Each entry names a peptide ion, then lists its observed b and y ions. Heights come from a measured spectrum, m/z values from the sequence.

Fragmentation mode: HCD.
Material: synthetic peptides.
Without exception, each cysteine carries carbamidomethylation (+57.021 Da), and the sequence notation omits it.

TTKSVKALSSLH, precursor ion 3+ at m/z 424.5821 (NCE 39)
156.0768 999 y1
203.1026 60 b2
269.1608 150 y2
331.1976 20 b3
356.1928 90 y3
378.2242 30 y7++
418.2296 40 b4
443.2249 230 y4
517.2980 20 b5
535.3218 20 y10++
556.3090 100 y5
627.3461 100 y6
755.4410 40 y7
941.5414 20 y9

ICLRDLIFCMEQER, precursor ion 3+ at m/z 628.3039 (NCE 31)
175.1190 170 y1
274.1220 80 b2
304.1616 40 y2
329.6707 120 b5++
346.6552 30 y5++
386.2127 160 b6++
426.6706 130 y6++
432.2201 240 y3
500.2048 90 y7++
516.2889 40 b8++
561.2627 500 y4
658.3341 250 b5
692.3032 999 y5
771.4182 859 b6
805.3949 310 y12++
852.3339 839 y6
884.5023 959 b7
885.4102 230 y13++
999.4023 729 y7
1031.5707 340 b8

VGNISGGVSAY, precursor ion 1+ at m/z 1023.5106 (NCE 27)
157.0972 36 b2
182.0812 144 y1
253.1183 96 y2
271.1401 939 b3
340.1503 397 y3
384.2242 421 b4
439.2187 96 y4
471.2562 421 b5
528.2776 325 b6
553.2617 313 y6
585.2991 710 b7
640.2937 421 y7
684.3675 999 b8
753.3777 313 y8
771.3995 313 b9
842.4366 325 b10
867.4207 24 y9
924.4421 24 y10

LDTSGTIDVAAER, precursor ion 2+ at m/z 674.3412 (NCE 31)
175.1190 200 y1
229.1183 669 b2
304.1616 70 y2
330.1660 200 b3
375.1987 170 y3
417.1980 40 b4
437.7351 10 y8++
446.2358 400 y4
466.2458 10 y9++
474.2195 40 b5
509.7618 20 y10++
545.3042 460 y5
560.2856 50 y11++
575.2672 70 b6
660.3311 979 y6
688.3512 20 b7
773.4152 659 y7
803.3781 20 b8
874.4629 400 y8
931.4843 999 y9
1018.5164 719 y10
1119.5641 400 y11
1234.5909 200 y12

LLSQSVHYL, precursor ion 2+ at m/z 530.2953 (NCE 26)
132.1019 10 y1
227.1754 310 b2
295.1652 40 y2
314.2074 40 b3
417.2112 50 y7++
432.2242 120 y3
464.7480 40 b8++
473.7533 30 y8++
531.2925 40 y4
618.3246 130 y5
746.3832 60 y6
765.4254 20 b7
833.4152 999 y7
928.4887 10 b8
946.4993 120 y8

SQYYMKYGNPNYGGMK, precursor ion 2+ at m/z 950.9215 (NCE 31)
147.1128 120 y1
216.0979 809 b2
278.1533 60 y2
379.1612 659 b3
392.1962 320 y4
542.2245 310 b4
555.2595 160 y5
614.7926 150 y11++
673.2650 70 b5
680.3129 70 y12++
761.8445 120 y13++
766.3552 739 y7
843.3762 400 y14++
880.3982 80 y8
937.4196 649 y9
964.4233 170 b7
1021.4448 50 b8
1100.4829 999 y10
1135.4877 240 b9
1228.5779 699 y11
1359.6184 350 y12
1522.6818 160 y13
1685.7451 60 y14

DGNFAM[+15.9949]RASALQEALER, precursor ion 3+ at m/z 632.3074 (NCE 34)
173.0557 360 b2
175.1190 959 y1
209.1264 20 y3++
244.6450 10 y4++
287.0986 589 b3
304.1616 240 y2
404.6740 30 b7++
417.2456 300 y3
429.7376 30 y7++
434.1670 90 b4
440.1925 30 b8++
483.7085 70 b9++
488.2827 809 y4
505.2041 20 b5
519.2271 60 b10++
575.7691 40 b11++
617.3253 999 y5
622.3413 130 y11++
695.8590 210 y12++
731.3776 519 y13++
745.3839 829 y6
804.9117 390 y14++
858.4680 210 y7
861.9332 50 y15++
879.3777 30 b8
929.5051 120 y8
966.4098 50 b9
1016.5371 90 y9
1037.4469 220 b10
1087.5742 50 y10
1150.5310 40 b11